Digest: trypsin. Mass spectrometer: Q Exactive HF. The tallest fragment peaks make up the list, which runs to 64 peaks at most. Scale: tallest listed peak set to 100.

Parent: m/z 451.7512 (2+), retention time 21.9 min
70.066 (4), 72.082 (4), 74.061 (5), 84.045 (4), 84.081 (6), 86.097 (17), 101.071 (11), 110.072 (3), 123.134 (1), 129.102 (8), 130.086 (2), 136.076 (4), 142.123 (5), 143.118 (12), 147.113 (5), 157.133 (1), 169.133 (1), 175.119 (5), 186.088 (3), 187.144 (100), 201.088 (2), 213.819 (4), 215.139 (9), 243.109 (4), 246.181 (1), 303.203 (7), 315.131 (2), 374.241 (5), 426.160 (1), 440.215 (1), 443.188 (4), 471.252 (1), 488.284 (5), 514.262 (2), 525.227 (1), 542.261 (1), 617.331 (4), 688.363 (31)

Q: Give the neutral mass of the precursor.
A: 901.488 Da; that is (m/z − 1.00728) times 2.

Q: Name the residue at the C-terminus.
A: K (lysine).

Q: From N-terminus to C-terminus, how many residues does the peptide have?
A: Number of residues: 9.

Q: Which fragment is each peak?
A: V immonium = 72.08, a1 = 74.06, E-H2O immonium = 84.05, K-NH3 immonium = 84.08, L/I immonium = 86.10, y1-H2O = 129.10, y1-NH3 = 130.09, y1 = 147.11, int. NA = 186.09, a2 = 187.14, int. AE = 201.09, b2 = 215.14, int. NAG = 243.11, y2 = 246.18, y3 = 303.20, int. AEN = 315.13, y4 = 374.24, y5-NH3 = 471.25, y5 = 488.28, y6 = 617.33, y7 = 688.36

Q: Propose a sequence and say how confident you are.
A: TIAENAGVK
Posterior probability: 0.99
Other candidates: none